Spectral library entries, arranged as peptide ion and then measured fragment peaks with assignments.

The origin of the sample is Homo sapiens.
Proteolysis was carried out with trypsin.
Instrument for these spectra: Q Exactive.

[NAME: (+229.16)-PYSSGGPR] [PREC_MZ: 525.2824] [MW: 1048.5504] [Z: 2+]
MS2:
112.09 / 112 <Imm-R-NH3> | 115.09 / 76 | 140.08 / 100 | 155.08 / 61 | 158.09 / 119 <y1-NH3> | 173.15 / 63
175.12 / 198 <y1> | 176.16 / 58 | 178.25 / 126 | 186.15 / 109 | 188.16 / 143 | 212.14 / 118
230.17 / 999 <intact tag> | 255.15 / 411 <y2-NH3> | 272.17 / 78 <y2> | 312.17 / 193 <y3-NH3> | 314.67 / 58 | 369.19 / 79 <y4-NH3>
386.22 / 81 <y4> | 462.29 / 129 <a2> | 473.25 / 82 <y5> | 490.29 / 161 <b2> | 549.32 / 62 <a3> | 560.28 / 164 <y6>
577.32 / 158 <b3> | 636.35 / 81 <a4> | 646.34 / 58 <b4-H2O> | 664.35 / 167 <b4> | 693.38 / 60 <a5> | 721.37 / 327 <b5>
723.34 / 171 <y7> | 750.40 / 167 <a6> | 778.39 / 604 <b6> | 820.40 / 577 | 874.41 / 193 | 877.42 / 248
891.43 / 469 | 891.53 / 115 | 892.43 / 980 | 894.44 / 941
$$$$
Assignment confidence: 99%